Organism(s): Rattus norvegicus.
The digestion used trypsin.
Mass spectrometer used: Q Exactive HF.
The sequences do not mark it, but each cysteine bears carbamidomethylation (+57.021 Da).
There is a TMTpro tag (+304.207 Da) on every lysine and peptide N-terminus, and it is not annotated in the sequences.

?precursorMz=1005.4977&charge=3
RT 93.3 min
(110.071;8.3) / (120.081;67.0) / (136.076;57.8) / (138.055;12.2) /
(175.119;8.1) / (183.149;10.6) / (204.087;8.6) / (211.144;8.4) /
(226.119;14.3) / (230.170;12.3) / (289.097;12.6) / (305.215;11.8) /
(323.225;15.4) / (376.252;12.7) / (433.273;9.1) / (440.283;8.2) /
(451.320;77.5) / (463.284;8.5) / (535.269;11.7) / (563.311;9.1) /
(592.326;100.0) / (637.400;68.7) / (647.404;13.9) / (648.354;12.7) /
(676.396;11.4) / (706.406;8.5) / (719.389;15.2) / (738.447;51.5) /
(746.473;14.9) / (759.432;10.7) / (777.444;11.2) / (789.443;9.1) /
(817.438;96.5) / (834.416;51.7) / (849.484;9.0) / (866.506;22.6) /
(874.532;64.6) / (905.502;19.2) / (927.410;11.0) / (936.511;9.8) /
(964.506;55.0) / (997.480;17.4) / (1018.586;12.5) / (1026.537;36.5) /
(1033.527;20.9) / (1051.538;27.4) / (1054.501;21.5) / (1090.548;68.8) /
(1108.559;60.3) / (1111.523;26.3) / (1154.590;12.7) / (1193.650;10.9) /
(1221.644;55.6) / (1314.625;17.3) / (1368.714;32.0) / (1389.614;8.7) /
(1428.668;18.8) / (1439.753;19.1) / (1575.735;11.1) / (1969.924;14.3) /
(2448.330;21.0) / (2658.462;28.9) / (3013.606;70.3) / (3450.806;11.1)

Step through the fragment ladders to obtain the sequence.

Converting the precursor at m/z 1005.4977 (3+) to neutral mass gives 3013.471 Da.

Starting from water plus a proton (19.018), the y series reads from the C-terminus:
y1 451.320: +432.302 = K(+304.21)
y2 637.400: +186.080 = W
y3 738.447: +101.047 = T
y4 866.506: +128.059 = Q
y5 1026.537: +160.031 = C(+57.02)
y6 1154.590: +128.053 = Q
y7 1314.625: +160.035 = C(+57.02)
y8 1428.668: +114.043 = N
y9 1575.735: +147.067 = F
Delta (MH+ - last y): 1438.74 = an unresolved gap

From the N-terminus, the b series, with one proton (1.007) as its origin:
b1 376.252: +375.245 = A with the terminal +304.21
b2 463.284: +87.032 = S
b3 592.326: +129.042 = E
b5 817.438: +225.112 = a gap, perhaps P + Q
b6 964.506: +147.068 = F
b7 1051.538: +87.032 = S
b8 1108.559: +57.021 = G
b9 1221.644: +113.085 = L/I
b10 1368.714: +147.070 = F
b11 1439.753: +71.039 = A

These singly charged ions give only part of the sequence: ASE<225.112>FSGLFAFNCQCQTWK. Mass does not tell L from I, so L stands for either.

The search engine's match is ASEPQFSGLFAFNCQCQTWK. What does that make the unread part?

- PQ: calculated 225.111, observed 225.112
Its calculated mass is 3013.471 Da, and the precursor gives 3013.471.

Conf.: almost certain
What each peak is: y1 +K at 451.320, y2 +W at 637.400, y3 +T at 738.447, y4 +Q at 866.506, y5 +C at 1026.537, y6 +Q at 1154.590, y7 +C at 1314.625, y8 +N at 1428.668, y9 +F at 1575.735, b1 +A at 376.252, b2 +S at 463.284, b3 +E at 592.326, b5 +PQ at 817.438, b6 +F at 964.506, b7 +S at 1051.538, b8 +G at 1108.559, b9 +L at 1221.644, b10 +F at 1368.714, b11 +A at 1439.753, y4-NH3 at 849.484, b7-H2O at 1033.527, b8-H2O at 1090.548, a5 at 789.443, a6 at 936.511, a9 at 1193.650, int PQ at 226.119, int CQ at 289.097, immonium F at 120.081, cleaved tag at 305.215